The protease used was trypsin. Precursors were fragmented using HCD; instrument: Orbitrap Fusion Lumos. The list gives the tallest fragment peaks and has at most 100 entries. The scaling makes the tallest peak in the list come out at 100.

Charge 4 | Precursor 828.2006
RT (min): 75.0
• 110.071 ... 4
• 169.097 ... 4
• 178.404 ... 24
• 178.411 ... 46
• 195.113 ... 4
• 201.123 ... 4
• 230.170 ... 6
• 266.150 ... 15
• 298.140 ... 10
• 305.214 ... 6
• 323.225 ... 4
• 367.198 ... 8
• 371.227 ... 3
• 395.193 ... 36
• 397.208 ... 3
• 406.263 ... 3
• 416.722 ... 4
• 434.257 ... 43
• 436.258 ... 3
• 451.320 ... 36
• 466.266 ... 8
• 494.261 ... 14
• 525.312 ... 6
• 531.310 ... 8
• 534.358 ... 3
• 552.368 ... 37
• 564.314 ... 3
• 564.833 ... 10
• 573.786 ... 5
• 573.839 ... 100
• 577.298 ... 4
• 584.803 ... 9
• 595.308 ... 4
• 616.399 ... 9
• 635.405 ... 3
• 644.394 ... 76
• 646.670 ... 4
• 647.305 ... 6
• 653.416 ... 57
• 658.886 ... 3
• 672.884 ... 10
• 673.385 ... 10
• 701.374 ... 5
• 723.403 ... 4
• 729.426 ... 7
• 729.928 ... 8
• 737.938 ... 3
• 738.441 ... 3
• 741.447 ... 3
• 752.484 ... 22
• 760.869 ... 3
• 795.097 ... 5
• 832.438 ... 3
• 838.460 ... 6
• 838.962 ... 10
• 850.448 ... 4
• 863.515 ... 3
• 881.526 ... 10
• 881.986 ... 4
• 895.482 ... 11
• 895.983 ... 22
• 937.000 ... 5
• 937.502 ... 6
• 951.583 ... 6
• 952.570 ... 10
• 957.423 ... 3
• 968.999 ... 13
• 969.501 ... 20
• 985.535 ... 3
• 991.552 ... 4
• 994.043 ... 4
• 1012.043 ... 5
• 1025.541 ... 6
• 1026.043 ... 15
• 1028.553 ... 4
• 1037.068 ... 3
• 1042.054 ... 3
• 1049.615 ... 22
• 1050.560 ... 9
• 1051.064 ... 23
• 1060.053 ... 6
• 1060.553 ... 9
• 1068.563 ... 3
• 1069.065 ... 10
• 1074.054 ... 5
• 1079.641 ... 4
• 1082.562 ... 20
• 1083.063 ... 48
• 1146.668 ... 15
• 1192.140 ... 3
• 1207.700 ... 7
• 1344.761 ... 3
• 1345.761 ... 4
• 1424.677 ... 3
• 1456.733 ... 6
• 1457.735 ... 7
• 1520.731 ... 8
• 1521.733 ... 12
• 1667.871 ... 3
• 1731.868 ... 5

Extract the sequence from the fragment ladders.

At charge 4+, a precursor m/z of 828.2006 gives a neutral mass of 3308.773 Da.

The y series goes from the C-terminus, and its starting value is water plus a proton (19.018):
y1 451.320: +432.302 = K(+304.21)
y2 552.368: +101.048 = T
y3 653.416: +101.048 = T
y4 752.484: +99.068 = V
y5 881.526: +129.042 = E
y6 952.570: +71.044 = A
y7 1049.615: +97.045 = P
y8 1146.668: +97.053 = P
Remainder from the last y ion to MH+: 2163.11 = an unresolved gap

b fragments, read from the N-terminus, starting with one proton (1.007):
b1 434.257: +433.250 = E with the terminal +304.21
b2 531.310: +97.053 = P
b3 644.394: +113.084 = L/I
b4 741.447: +97.053 = P
b6 951.583: +210.136 = a gap that may be L/I + P (this step gives no order)
b7 1079.641: +128.058 = Q
b8 1207.700: +128.059 = Q
b9 1344.761: +137.061 = H

Joining the ladders at b 1344.761 and y 1146.668: 819.36 = an unresolved gap

What the steps support is [+304.2071]-EPLP[210.136 Da]QQH[819.36 Da]PPAEVTTK[+304.2071]; they leave the rest open. Each L may be isoleucine.

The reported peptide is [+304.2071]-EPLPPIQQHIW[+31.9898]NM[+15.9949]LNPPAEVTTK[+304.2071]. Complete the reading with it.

- PI: calculated 210.137, observed 210.136
- IW[+31.9898]NM[+15.9949]LN: calculated 819.359, observed 819.36
Calculated mass 3308.772 Da; observed 3308.773 Da.

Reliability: 90%
Fragment annotation:
573.839 → y8 2+
644.394 → b3
653.416 → y3
1083.063 → b15 2+ iso1
434.257 → b1
552.368 → y2
395.193 → int. PPAE
451.320 → y1
895.983 → b12 2+ iso1
1049.615 → y7
752.484 → y4
1082.562 → b15 2+
969.501 → b13 2+ iso1
1146.668 → y8
266.150 → int. PPA
1026.043 → b14 2+ iso1
494.261 → int. PPAEV
968.999 → b13 2+
895.482 → b12 2+
564.833 → y8-H2O 2+
673.385 → b9 2+ iso1
838.962 → b11 2+ iso1
672.884 → b9 2+
881.526 → y5
298.140 → int. PAE
952.570 → y6
616.399 → a3
531.310 → b2
729.928 → b10 2+ iso1
729.426 → b10 2+
1207.700 → b8
1025.541 → b14 2+
838.460 → b11 2+
951.583 → b6
305.214 → tag ion
525.312 → y7 2+
1074.054 → b15-NH3 2+
701.374 → int. PPIQQH
110.071 → H immonium
169.097 → int. PA
1079.641 → b7
195.113 → int. PP
201.123 → int. VT
595.308 → int. PPAEVT
1345.761 → b9 iso1
397.208 → int. PAEV
406.263 → a1
564.314 → int. PPIQQ
534.358 → y2-H2O
635.405 → y3-H2O
863.515 → y5-H2O
1344.761 → b9
741.447 → b4
436.258 → int. PPIQ